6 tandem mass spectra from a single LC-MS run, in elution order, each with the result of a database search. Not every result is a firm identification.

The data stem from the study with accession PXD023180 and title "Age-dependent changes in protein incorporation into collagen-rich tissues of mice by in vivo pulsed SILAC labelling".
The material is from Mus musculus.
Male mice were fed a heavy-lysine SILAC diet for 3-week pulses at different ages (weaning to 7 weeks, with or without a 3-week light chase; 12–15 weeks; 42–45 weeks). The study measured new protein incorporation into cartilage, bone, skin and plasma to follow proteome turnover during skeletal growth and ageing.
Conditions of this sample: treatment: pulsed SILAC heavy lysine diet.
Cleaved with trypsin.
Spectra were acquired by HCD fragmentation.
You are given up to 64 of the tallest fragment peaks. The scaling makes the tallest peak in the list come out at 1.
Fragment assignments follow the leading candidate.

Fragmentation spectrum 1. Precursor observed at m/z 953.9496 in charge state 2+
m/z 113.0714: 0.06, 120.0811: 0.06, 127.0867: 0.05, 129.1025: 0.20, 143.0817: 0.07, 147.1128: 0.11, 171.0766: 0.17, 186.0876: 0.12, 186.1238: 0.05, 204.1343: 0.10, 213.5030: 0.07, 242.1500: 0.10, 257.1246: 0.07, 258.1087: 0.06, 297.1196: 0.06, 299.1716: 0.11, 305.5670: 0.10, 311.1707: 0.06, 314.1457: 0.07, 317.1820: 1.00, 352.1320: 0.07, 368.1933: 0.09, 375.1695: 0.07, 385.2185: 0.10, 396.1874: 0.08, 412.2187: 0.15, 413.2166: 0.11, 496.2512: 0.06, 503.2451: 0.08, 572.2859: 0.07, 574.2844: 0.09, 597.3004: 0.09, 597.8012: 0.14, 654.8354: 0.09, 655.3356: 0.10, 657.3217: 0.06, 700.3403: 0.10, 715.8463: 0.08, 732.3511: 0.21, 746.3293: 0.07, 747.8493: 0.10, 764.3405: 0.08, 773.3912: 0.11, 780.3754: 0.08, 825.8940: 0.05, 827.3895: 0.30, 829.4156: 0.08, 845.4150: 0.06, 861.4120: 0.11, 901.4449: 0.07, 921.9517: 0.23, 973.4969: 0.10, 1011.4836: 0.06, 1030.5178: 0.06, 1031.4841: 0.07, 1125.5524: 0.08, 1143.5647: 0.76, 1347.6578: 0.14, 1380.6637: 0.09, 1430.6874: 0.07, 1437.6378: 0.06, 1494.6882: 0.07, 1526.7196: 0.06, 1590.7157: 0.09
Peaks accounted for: 120.0811 Imm-F, 129.1025 y1-H2O, 143.0817 int. P(ox)G-CO, 147.1128 y1, 171.0766 int. P(ox)G, 186.0876 b2, 186.1238 y2-H2O, 204.1343 y2, 242.1500 int. P(ox)K, 257.1246 b3, 258.1087 int. AGE, 297.1196 b4-NH3, 299.1716 y3-H2O, 314.1457 b4, 317.1820 y3, 352.1320 int. M(ox)GF, 375.1695 int. AGVM(ox), 385.2185 a5, 396.1874 b5-NH3, 412.2187 int. P(ox)GP(ox)K, 413.2166 b5, 496.2512 b6-CH4SO, 503.2451 y5, 572.2859 y12++, 574.2844 y6, 657.3217 y7-H2O, 700.3403 b8-CH4SO, 715.8463 y15-CH4SO++, 732.3511 y8, 746.3293 b8-H2O, 747.8493 y15++, 764.3405 b8, 825.8940 y17++, 829.4156 y18-CH4SO++, 861.4120 y18++, 921.9517 precursor-CH4SO++, 973.4969 y10, 1030.5178 y11, 1125.5524 y12-H2O, 1143.5647 y12, 1347.6578 y14, 1430.6874 y15-CH4SO, 1494.6882 y15, 1526.7196 b17-CH4SO, 1590.7157 b17
First choice: GQAGVM(ox)GFP(ox)GP(ox)KGTAGEP(ox)GK 75%

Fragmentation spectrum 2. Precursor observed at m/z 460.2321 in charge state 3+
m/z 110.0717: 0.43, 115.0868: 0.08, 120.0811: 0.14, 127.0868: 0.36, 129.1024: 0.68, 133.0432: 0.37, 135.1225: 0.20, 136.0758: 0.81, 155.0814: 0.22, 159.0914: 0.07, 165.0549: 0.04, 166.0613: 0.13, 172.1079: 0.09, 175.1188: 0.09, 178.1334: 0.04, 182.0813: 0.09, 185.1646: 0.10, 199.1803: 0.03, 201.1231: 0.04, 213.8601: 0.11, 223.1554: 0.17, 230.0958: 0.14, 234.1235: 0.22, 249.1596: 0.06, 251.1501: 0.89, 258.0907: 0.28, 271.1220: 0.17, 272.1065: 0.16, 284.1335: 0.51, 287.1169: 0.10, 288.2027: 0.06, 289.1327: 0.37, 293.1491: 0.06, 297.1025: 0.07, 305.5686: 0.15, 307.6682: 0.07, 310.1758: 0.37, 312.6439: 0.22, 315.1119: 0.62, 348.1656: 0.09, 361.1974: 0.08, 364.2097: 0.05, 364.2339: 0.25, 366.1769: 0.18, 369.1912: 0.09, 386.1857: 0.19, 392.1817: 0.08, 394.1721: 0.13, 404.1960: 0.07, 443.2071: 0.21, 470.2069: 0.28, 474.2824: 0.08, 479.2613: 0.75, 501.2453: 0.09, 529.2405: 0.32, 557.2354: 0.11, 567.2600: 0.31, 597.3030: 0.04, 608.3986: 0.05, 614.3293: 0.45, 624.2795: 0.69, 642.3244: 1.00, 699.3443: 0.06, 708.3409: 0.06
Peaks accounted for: 110.0717 Imm-H, 127.0868 int. GP-CO, 133.0432 Imm-C(cam), 136.0758 Imm-Y, 155.0814 int. GP, 182.0813 y1, 223.1554 a2, 230.0958 int. PC(cam)-CO, 251.1501 b2, 258.0907 int. PC(cam), 284.1335 y4++, 289.1327 int. C(cam)K, 293.1491 y2-NH3, 310.1758 y2, 312.6439 y5++, 315.1119 int. GPC(cam), 364.2339 b3, 366.1769 int. HLD, 386.1857 int. PC(cam)K, 392.1817 int. LDY, 443.2071 int. GPC(cam)K, 470.2069 y3, 479.2613 b4, 529.2405 int. HLDY, 567.2600 y4, 614.3293 a5, 624.2795 y5, 642.3244 b5
First choice: LHLDYIGPC(cam)KY 99%
Modifications: carbamidomethylation on C9
Precursor mass error: -0.5 ppm
Explained intensity: 73%
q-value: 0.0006
Protein match: SPARC (Sparc, P07214)
Protein positions: 140-150
Stretches of unproven order: L1-H2

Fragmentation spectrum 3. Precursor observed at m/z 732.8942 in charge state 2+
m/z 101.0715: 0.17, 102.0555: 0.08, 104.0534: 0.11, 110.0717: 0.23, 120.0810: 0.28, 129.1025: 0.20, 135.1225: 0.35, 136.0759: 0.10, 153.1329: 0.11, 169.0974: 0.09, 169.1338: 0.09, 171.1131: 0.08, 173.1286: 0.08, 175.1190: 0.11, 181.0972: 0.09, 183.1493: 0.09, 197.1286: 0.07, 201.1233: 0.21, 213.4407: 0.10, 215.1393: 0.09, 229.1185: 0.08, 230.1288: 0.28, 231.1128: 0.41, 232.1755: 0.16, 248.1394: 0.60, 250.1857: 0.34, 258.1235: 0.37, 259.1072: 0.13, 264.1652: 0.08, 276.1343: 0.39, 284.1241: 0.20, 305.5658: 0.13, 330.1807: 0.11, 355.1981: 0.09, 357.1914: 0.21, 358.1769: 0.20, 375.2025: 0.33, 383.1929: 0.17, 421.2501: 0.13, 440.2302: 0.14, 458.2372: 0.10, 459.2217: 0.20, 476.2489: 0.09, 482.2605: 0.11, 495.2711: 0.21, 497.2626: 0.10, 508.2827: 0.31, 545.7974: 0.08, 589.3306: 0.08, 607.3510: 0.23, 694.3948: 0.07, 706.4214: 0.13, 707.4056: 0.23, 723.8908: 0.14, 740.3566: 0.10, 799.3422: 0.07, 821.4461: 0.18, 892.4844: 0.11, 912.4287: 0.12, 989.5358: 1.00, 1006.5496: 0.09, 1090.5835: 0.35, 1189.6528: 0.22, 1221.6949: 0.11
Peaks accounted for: 101.0715 a1, 120.0810 Imm-F, 135.1225 y1-H2O, 153.1329 y1, 169.0974 int. PA, 173.1286 int. VT-CO, 201.1233 int. VT, 232.1755 y2-H2O, 248.1394 a2, 250.1857 y2, 258.1235 b2-H2O, 259.1072 b2-NH3, 276.1343 b2, 284.1241 int. PAD, 357.1914 b3-H2O, 358.1769 b3-NH3, 375.2025 b3, 383.1929 int. PADV, 421.2501 y4, 458.2372 b4-H2O, 459.2217 b4-NH3, 476.2489 b4, 482.2605 int. PADVV, 495.2711 y10++, 508.2827 y5, 545.7974 y11++, 607.3510 y6, 706.4214 y7, 723.8908 precursor-H2O++, 821.4461 y8, 892.4844 y9, 989.5358 y10, 1090.5835 y11, 1189.6528 y12
First choice: QFVTPADVVSGNPK(+6) 99%
Modifications: a heavy SILAC label on K14
Precursor mass error: +1.6 ppm
Explained intensity: 68%
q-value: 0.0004
Stretches of unproven order: Q1-F2, G11-N12

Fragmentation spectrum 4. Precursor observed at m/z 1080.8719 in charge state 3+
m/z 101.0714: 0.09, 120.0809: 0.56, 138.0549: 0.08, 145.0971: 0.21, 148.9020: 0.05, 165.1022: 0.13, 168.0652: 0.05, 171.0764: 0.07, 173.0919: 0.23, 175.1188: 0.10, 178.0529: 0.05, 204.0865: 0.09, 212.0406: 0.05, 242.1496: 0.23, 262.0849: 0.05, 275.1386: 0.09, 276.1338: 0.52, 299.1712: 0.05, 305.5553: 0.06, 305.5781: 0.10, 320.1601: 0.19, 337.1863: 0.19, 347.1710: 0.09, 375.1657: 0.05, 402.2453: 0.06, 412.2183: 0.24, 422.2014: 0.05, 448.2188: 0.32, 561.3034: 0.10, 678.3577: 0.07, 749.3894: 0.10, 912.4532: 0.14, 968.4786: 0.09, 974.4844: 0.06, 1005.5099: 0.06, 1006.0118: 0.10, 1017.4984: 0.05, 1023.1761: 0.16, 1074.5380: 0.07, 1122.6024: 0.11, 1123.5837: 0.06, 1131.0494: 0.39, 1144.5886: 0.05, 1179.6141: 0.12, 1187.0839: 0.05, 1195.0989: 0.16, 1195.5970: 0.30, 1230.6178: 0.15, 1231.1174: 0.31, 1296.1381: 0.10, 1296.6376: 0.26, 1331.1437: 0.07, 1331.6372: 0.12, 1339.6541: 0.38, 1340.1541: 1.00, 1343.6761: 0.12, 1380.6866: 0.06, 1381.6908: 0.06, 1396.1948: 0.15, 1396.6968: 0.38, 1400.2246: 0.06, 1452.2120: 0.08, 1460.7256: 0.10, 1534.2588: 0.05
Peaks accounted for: 101.0714 Imm-Q, 120.0809 Imm-F, 145.0971 a2, 173.0919 b2, 175.1188 y1, 320.1601 b3, 347.1710 int. AFQ, 402.2453 y3, 448.2188 b4, 561.3034 b5, 678.3577 y5, 749.3894 y6, 912.4532 y7, 1122.6024 y9, 1131.0494 y20++, 1179.6141 y10, 1195.0989 y21++, 1195.5970 y21++ iso1, 1230.6178 y22++, 1231.1174 y22++ iso1, 1296.1381 y23++, 1296.6376 y23++ iso1, 1331.1437 y24-NH3++, 1331.6372 y24-NH3++ iso1, 1339.6541 y24++, 1340.1541 y24++ iso1, 1380.6866 y12, 1381.6908 y12 iso1, 1396.1948 y25++, 1396.6968 y25++ iso1
First choice: TAFQISMAKPRPNSAEESNGPIYAFENLR with an M+2 precursor 99%
Modifications: none
Explained intensity: 66%
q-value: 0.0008
Protein match: Cartilage intermediate layer protein 1 (Cilp, Q66K08)
Protein positions: 872-900
Stretches of unproven order: T1-A2, P10-E17, S18-N19, P21-I22, F25-E26, N27-L28

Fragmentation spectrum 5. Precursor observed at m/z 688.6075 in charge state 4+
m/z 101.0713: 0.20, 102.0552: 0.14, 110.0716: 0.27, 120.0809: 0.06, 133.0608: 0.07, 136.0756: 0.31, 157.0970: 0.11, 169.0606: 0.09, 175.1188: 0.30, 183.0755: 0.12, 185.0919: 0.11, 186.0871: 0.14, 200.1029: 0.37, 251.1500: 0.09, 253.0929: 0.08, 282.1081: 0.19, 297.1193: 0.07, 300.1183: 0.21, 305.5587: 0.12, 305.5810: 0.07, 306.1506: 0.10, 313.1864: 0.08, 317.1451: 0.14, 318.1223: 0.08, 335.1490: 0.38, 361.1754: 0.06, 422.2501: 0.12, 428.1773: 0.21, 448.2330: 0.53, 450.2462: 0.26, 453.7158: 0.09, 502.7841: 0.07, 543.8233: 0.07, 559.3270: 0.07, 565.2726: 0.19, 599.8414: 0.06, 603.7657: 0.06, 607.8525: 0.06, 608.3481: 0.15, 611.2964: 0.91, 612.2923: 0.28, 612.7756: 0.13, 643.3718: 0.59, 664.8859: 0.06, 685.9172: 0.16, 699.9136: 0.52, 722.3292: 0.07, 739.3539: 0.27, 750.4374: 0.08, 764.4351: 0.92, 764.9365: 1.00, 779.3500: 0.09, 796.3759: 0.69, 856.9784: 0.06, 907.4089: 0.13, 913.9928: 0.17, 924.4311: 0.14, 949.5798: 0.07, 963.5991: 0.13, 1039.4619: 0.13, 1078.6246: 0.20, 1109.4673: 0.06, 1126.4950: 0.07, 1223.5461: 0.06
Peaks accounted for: 101.0713 Imm-Q, 102.0552 Imm-E, 110.0716 Imm-H, 136.0756 Imm-Y, 157.0970 int. PS-CO, 175.1188 y1, 183.0755 b2-NH3, 185.0919 int. PS, 186.0871 int. QG, 200.1029 b2, 251.1500 int. IH, 253.0929 int. HN(deam), 282.1081 int. PSD-H2O, 300.1183 int. PSD, 306.1506 y4++, 313.1864 b3, 318.1223 y2-NH3, 335.1490 y2, 422.2501 a4, 428.1773 int. PSDQ, 448.2330 y3, 450.2462 b4, 502.7841 b9++, 559.3270 b10++, 565.2726 b5, 603.7657 y10-NH3++, 607.8525 b11++, 611.2964 y4, 643.3718 b12++, 699.9136 b13++, 722.3292 y5-NH3, 739.3539 y5, 764.4351 b14++, 764.9365 b14++ iso1, 779.3500 y6-NH3, 796.3759 y6, 907.4089 y7-NH3, 913.9928 b17++, 924.4311 y7, 1039.4619 y8, 1109.4673 y9-NH3, 1126.4950 y9, 1223.5461 y10
First choice: AQIHN(deam)GILRLPAIEPSDQGQYLC(cam)R with an M+1 precursor 90%
Modifications: deamidation on N5 and carbamidomethylation on C23
Explained intensity: 83%
Protein match: Basement membrane-specific heparan sulfate proteoglycan core protein (Hspg2, Q05793)
Protein positions: 1910-1933
Stretches of unproven order: A1-Q2, G6-R9

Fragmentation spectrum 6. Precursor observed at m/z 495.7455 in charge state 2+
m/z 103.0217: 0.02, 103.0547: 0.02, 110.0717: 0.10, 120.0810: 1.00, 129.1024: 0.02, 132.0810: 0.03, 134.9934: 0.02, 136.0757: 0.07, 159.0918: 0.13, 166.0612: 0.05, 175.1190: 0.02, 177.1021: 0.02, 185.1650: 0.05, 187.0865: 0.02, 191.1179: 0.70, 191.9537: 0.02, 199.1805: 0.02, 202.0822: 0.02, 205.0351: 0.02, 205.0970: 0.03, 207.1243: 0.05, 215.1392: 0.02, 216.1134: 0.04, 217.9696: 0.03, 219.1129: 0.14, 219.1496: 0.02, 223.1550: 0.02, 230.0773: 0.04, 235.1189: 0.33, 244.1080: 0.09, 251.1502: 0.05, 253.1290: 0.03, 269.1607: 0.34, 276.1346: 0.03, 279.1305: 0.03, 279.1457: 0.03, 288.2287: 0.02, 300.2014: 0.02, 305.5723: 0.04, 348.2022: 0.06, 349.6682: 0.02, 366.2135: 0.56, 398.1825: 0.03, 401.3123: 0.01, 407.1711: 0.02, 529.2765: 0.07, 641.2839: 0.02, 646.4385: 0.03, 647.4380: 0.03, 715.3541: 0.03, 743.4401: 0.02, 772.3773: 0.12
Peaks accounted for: 110.0717 Imm-H, 120.0810 Imm-F, 136.0757 Imm-Y, 159.0918 Imm-W, 177.1021 int. FG-CO, 191.1179 a2, 205.0970 int. FG, 207.1243 int. PH-CO, 216.1134 int. GW-CO, 219.1129 b2, 235.1189 int. PH, 244.1080 int. GW, 251.1502 y2-H2O, 269.1607 y2, 276.1346 b3, 348.2022 y3-H2O, 366.2135 y3, 398.1825 int. YPH, 407.1711 int. GWY, 529.2765 y4, 715.3541 y5, 772.3773 y6
First choice: AFGWYPHL 98%
Modifications: none
Precursor mass error: +0.5 ppm
Explained intensity: 84%
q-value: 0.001
Protein match: Lactadherin (Mfge8, P21956)
Protein positions: 337-344
Stretches of unproven order: A1-F2, H7-L8